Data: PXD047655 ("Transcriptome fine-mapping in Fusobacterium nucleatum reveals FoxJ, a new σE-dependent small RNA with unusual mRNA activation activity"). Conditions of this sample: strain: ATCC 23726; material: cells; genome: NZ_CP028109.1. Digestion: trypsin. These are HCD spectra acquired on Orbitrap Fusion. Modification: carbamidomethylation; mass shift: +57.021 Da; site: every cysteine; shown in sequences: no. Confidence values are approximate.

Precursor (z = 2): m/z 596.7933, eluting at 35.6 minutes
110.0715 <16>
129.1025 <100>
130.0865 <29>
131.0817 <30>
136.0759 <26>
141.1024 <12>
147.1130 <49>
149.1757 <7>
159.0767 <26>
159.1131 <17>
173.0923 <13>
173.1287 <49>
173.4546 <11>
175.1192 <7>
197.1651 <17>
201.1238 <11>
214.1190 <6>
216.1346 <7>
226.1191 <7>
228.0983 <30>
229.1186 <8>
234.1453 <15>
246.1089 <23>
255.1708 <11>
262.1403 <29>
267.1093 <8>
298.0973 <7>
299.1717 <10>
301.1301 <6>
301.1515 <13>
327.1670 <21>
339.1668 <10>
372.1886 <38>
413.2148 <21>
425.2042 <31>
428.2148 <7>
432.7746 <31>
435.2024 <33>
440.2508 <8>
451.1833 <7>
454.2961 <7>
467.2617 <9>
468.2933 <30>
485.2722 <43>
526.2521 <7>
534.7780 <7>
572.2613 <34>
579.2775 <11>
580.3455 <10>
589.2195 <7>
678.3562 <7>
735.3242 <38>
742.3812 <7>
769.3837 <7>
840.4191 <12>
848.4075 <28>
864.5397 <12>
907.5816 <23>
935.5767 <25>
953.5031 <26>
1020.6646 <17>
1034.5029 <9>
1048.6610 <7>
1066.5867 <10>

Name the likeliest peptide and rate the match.
1) SASVIYHCGAK (near certain, 99%)

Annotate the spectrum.
y1 +K = 147.1130, y4 +CGA = 435.2024, y5 +H = 572.2613, y6 +Y = 735.3242, y7 +I = 848.4075, y9 +SV = 1034.5029, b2 +SA = 159.0767, b3 +S = 246.1089, y1-18 = 129.1025, y1-17 = 130.0865, y2-17 = 201.1238, b3-18 = 228.0983, b4-18 = 327.1670, b5-18 = 440.2508, a2 = 131.0817, immonium H = 110.0715, immonium Y = 136.0759

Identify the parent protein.
DegT/DnrJ/EryC1/StrS aminotransferase family protein (HMPREF0397_1958, D5RFH3), residues 93 to 103.

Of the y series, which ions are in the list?
y1, y4, y5, y6, y7 and y9.